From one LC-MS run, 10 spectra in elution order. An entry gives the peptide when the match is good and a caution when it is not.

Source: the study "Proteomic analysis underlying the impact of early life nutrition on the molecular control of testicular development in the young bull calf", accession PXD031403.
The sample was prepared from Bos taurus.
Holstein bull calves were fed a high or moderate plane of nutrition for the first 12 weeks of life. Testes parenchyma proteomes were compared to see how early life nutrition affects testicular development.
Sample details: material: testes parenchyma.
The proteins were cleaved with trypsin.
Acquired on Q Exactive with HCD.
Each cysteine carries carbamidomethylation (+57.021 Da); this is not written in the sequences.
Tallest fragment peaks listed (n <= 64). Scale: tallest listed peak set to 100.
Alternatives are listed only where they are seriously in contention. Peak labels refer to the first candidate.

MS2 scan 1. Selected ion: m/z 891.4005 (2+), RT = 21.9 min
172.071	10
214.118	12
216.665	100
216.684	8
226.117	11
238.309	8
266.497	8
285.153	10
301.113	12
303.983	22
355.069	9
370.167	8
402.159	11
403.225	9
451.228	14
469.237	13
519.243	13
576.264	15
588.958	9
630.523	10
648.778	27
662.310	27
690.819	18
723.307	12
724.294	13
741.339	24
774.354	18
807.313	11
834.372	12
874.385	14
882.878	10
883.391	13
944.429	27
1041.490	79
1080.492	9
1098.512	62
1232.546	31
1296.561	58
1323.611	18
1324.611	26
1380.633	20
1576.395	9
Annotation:
519.243 y5
576.264 y6
774.354 y8
944.429 y10
1041.490 y11
1098.512 y12
1323.611 y14
662.310 y14(2+)
1380.633 y15
690.819 y15(2+)
741.339 y16(2+)
834.372 y18(2+)
172.071 b2
301.113 b3
402.159 b4
1080.492 y12-H2O
723.307 b8-H2O
724.294 b8-NH3
882.878 prec-NH3(2+)
226.117 internal-PQ
1324.611 y14 iso1
Top hit: NGETGPQGPP(ox)GPTGP(ox)SGDK
Posterior probability: 70%
Alternatives: n/a

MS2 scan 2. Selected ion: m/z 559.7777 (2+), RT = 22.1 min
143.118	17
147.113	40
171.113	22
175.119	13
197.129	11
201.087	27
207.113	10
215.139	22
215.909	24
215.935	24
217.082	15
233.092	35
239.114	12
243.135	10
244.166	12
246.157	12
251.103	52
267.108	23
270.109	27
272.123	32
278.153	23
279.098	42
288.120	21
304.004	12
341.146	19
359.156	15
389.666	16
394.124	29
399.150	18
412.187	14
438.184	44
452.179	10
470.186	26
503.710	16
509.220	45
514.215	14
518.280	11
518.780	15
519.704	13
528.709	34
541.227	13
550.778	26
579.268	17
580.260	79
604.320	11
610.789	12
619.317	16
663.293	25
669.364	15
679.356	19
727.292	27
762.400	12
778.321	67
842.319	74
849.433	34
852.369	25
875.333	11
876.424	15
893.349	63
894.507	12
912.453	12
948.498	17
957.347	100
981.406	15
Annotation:
147.113 y1
518.280 y4
619.317 y5
876.424 y7
243.135 b2
215.139 a2
550.778 prec-H2O(2+)
Top hit: ELEQTYHAK
Posterior probability: 30%
Alternatives: n/a

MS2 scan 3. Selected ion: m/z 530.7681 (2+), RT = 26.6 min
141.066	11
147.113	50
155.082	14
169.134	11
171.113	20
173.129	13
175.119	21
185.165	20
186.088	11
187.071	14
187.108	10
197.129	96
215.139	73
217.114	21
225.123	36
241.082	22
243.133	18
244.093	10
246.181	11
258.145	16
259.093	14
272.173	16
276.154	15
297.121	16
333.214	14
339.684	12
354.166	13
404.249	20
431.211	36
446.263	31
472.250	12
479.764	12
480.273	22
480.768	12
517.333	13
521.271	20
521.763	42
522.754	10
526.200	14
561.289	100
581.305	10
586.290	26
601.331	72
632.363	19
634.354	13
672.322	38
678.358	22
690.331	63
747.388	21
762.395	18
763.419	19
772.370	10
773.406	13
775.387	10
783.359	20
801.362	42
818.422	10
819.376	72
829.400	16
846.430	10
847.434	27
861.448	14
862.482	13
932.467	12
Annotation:
147.113 y1
246.181 y2
333.214 y3
404.249 y4
517.333 y5
632.363 y6
747.388 y7
932.467 y9
186.088 b2
297.121 b3-NH3
521.763 prec-H2O(2+)
Top hit: QGQDN(deam)LASVK
Posterior probability: 90%
Alternatives: n/a
PTMs: deamidation on N5
Chemical formula: C43H73N13O18
Precursor error: +1.9 ppm
Intensity explained: 15%
Taxon: Bos taurus

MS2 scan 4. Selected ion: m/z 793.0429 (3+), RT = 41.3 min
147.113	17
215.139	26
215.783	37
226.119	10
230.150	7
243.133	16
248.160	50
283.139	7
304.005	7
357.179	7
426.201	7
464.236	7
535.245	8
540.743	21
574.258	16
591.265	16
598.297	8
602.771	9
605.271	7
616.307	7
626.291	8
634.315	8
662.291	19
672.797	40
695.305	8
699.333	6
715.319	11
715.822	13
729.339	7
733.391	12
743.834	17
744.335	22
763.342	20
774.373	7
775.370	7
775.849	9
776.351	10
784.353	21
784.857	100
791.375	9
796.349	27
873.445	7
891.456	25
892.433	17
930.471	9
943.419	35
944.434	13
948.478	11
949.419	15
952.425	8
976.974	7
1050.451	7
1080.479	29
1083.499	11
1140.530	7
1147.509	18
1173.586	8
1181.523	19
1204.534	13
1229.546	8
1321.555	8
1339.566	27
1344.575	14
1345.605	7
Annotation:
605.271 y5
662.291 y6
763.342 y7
949.419 y9
1050.451 y10
1147.509 y11
574.258 y11(2+)
1204.534 y12
602.771 y12(2+)
715.319 y14(2+)
743.834 y15(2+)
426.201 b5
891.456 b10
948.478 b11
1173.586 b13
598.297 y6-CH4SO
1140.530 y12-CH4SO
784.353 y16-H2O(2+)
784.857 y16-NH3(2+)
774.373 b9-H2O
873.445 b10-H2O
930.471 b11-H2O
283.139 internal-GPQ
715.822 y14(2+) iso1
744.335 y15(2+) iso1
775.370 b9-H2O iso1
Top hit: TGPP(ox)GPP(ox)GVVGPQGPTGETGPM(ox)GER
Posterior probability: 25%
Alternatives: TGPP(ox)GPP(ox)GVVGPQGPTGETGP(ox)MGER, probability 10%
These differ only in where the modification sits.

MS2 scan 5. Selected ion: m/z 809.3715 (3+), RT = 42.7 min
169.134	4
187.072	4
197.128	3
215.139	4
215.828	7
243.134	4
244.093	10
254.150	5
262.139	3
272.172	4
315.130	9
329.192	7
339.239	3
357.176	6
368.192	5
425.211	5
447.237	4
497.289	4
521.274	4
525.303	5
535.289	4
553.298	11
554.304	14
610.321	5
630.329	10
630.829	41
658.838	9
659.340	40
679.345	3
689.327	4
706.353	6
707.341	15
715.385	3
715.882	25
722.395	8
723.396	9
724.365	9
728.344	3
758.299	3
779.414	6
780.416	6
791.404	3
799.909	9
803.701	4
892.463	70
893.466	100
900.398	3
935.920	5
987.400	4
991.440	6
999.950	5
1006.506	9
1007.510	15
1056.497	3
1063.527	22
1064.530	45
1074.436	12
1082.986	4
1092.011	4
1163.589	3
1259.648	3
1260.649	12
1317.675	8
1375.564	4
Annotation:
262.139 y2
900.398 y16(2+)
935.920 y17(2+)
999.950 y18(2+)
1056.497 y19(2+)
1092.011 y20(2+)
728.344 y20(3+)
244.093 b2
315.130 b3
1082.986 b20(2+)
991.440 y18-NH3(2+)
803.701 prec-NH3(3+)
Top hit: NEAIQAAHDAVAQ(deam)EGQCRVDDK
Posterior probability: 30%
Alternatives: NEAIQAAHDAVAQEGQ(deam)CRVDDK, probability 30%
These differ only in where the modification sits.

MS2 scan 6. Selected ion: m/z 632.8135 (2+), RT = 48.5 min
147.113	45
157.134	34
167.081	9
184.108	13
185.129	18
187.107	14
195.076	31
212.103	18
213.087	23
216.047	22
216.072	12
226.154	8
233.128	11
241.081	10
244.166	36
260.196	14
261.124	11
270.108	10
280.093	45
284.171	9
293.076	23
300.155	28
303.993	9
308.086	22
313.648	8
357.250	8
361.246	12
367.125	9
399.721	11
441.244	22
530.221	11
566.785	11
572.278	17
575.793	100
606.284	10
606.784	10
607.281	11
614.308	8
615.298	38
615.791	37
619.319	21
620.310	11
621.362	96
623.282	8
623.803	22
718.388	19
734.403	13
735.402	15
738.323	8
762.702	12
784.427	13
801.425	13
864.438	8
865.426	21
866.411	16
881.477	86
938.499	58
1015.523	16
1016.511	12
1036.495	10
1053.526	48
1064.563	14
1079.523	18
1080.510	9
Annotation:
147.113 y1
260.196 y2
361.246 y3
621.362 y5
784.427 y6
881.477 y7
441.244 y7(2+)
938.499 y8
1053.526 y9
575.793 y10(2+)
212.103 b2
1036.495 y9-NH3
566.785 y10-H2O(2+)
195.076 b2-NH3
367.125 b4-NH3
184.108 a2
213.087 internal-PN(deam)
233.128 internal-PY-CO
261.124 internal-PY
270.108 internal-PN(deam)G
530.221 internal-PN(deam)GPY
Top hit: NPN(deam)GPYPYTLK
Posterior probability: 99%
Alternatives: n/a
PTMs: deamidation on N3
Chemical formula: C59H85N13O18
Precursor error: -0.9 ppm
Intensity explained: 48%
Taxon: Bos taurus

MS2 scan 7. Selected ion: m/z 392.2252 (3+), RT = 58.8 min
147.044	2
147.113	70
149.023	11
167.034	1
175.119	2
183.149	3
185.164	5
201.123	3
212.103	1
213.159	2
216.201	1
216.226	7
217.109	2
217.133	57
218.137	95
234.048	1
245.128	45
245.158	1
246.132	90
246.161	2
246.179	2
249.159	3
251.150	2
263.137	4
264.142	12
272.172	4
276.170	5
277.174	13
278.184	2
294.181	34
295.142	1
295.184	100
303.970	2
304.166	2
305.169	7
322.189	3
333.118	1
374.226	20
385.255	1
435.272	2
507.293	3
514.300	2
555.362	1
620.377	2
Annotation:
175.119 y1
272.172 y2
385.255 y3
514.300 y4
322.189 b3
435.272 b4
218.137 b4(2+)
Top hit: ALHIPEQ(deam)LPR
Posterior probability: 95%
Alternatives: n/a
PTMs: deamidation on Q7
Chemical formula: C53H87N15O15
Precursor error: +2.7 ppm
Intensity explained: 17%

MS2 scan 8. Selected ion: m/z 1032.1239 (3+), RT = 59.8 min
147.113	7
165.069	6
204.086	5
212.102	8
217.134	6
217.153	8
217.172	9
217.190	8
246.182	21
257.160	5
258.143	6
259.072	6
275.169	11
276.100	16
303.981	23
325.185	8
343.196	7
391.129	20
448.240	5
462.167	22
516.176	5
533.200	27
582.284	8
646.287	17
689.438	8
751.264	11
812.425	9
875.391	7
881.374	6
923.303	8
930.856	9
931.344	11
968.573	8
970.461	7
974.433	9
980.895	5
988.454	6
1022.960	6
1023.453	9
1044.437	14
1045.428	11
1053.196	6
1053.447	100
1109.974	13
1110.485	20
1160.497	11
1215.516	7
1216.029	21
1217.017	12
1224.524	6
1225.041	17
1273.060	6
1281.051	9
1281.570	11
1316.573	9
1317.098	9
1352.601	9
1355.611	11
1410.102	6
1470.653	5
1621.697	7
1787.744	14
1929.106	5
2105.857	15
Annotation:
147.113 y1
246.182 y2
448.240 y4
812.425 y7
1355.611 y12
1470.653 y13
881.374 y16(2+)
2105.857 y19
1053.447 y19(2+)
1109.974 y20(2+)
1160.497 y21(2+)
1224.524 y22(2+)
276.100 b2
391.129 b3
462.167 b4
533.200 b5
646.287 b6
875.391 b8
343.196 y3-H2O
1281.570 y11-NH3
1044.437 y19-H2O(2+)
1215.516 y22-H2O(2+)
1216.029 y22-NH3(2+)
212.102 b2-CH4SO
259.072 b2-NH3
516.176 b5-NH3
582.284 b6-CH4SO
970.461 b9-H2O
Top hit: M(ox)QDAAIQTIPSCGSFDGDQQDHNLSDVK via the M+1 peak
Posterior probability: 99%
Alternatives: n/a
PTMs: oxidation on M1
Chemical formula: C126H197N37O50S2
Intensity explained: 56%
Taxon: Bos taurus

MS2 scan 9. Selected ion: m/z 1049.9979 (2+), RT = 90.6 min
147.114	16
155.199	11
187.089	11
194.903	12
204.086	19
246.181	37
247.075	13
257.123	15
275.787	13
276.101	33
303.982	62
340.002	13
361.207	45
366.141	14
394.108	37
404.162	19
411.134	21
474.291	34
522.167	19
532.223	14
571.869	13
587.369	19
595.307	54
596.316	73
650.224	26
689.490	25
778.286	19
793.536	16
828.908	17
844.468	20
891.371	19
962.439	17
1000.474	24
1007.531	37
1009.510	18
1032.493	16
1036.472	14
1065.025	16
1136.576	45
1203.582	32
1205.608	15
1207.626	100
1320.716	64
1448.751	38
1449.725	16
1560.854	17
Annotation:
147.114 y1
246.181 y2
361.207 y3
474.291 y4
587.369 y5
844.468 y7
1007.531 y8
1136.576 y9
1207.626 y10
1320.716 y11
1448.751 y12
247.075 b2
394.108 b3
522.167 b4
650.224 b5
778.286 b6
891.371 b7
595.307 y10-H2O(2+)
257.123 internal-QQ
276.101 internal-M(ox)Q
404.162 internal-M(ox)QQ
Top hit: DMM(ox)QQQLAEYQELLDVK via the M+1 peak
Posterior probability: 95%
Alternatives: n/a
PTMs: oxidation on M3
Chemical formula: C89H144N22O32S2
Intensity explained: 58%
Taxon: Bos taurus

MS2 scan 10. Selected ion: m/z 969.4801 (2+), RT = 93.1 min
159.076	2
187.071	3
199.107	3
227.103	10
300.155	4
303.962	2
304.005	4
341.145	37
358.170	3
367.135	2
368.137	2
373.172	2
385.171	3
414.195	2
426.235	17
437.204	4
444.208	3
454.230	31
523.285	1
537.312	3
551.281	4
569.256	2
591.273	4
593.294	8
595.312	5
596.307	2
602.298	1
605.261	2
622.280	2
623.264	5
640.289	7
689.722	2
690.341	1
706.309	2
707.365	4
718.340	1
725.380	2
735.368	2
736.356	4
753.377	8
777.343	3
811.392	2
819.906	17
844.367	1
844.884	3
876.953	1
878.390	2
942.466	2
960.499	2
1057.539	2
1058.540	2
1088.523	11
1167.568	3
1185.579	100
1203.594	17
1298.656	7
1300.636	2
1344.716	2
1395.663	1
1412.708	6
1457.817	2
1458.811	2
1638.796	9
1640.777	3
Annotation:
373.172 y3
444.208 y4
591.273 y5
706.309 y6
777.343 y7
878.390 y8
1088.523 y10
1185.579 y11
593.294 y11(2+)
1298.656 y12
1412.708 y13
1638.796 y15
819.906 y15(2+)
187.071 b2
300.155 b3
640.289 b6
753.377 b7
227.103 y2-NH3
1167.568 y11-H2O
1395.663 y13-NH3
811.392 y15-NH3(2+)
622.280 b6-H2O
623.264 b6-NH3
735.368 b7-H2O
736.356 b7-NH3
159.076 a2
725.380 a7
341.145 internal-PEN
454.230 internal-IPEN
551.281 internal-PENLP
595.312 internal-PPLTAD
Top hit: DAIPENLPPLTADFAED(-h2o)K
Posterior probability: 70%
Alternatives: DAIPENLPPLTADFAE(-h2o)DK, probability 20%
These differ only in where the modification sits.
Taxon: Bos taurus